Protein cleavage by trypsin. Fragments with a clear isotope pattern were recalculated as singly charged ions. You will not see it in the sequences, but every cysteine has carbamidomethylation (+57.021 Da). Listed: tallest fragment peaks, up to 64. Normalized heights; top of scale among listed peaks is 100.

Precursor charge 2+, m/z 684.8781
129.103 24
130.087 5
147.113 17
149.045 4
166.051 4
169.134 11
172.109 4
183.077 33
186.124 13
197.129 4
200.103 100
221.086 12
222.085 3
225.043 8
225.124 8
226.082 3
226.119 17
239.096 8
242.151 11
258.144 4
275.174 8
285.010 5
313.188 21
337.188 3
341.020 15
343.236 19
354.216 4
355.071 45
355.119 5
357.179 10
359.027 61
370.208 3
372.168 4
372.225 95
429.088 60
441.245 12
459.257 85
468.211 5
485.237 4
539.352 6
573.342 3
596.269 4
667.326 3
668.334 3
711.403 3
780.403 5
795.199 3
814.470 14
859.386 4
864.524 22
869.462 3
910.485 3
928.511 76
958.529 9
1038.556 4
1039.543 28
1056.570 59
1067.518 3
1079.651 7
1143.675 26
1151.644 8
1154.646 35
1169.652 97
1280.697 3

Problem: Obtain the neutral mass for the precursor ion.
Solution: Take the m/z, subtract 1.00728, multiply what remains by 2, and you get 1367.742 Da.

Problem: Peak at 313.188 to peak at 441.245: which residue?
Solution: It works out to 128.057, which fits glutamine (Q) (residue mass 128.059).

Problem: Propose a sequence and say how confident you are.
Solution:
* AQLQNELLSPQK (0.99)

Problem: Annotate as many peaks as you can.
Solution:
* 200.103 = b2
* 1169.652 = y10
* 372.225 = y3
* 459.257 = y4
* 928.511 = y8
* 1056.570 = y9
* 183.077 = b2-NH3
* 1039.543 = y9-NH3
* 129.103 = y1-H2O
* 313.188 = b3
* 226.119 = internal-PQ
* 147.113 = y1
* 814.470 = y7
* 441.245 = b4
* 242.151 = internal-QL
* 357.179 = internal-NEL
* 1151.644 = y10-H2O
* 275.174 = y2
* 130.087 = y1-NH3
* 258.144 = y2-NH3
* 1038.556 = y9-H2O
* 485.237 = internal-LQNE
* 172.109 = a2
* 354.216 = y3-H2O
* 1280.697 = y11-NH3
* 370.208 = internal-QLQ

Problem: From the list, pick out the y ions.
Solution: y1, y2, y3, y4, y7, y8, y9 and y10.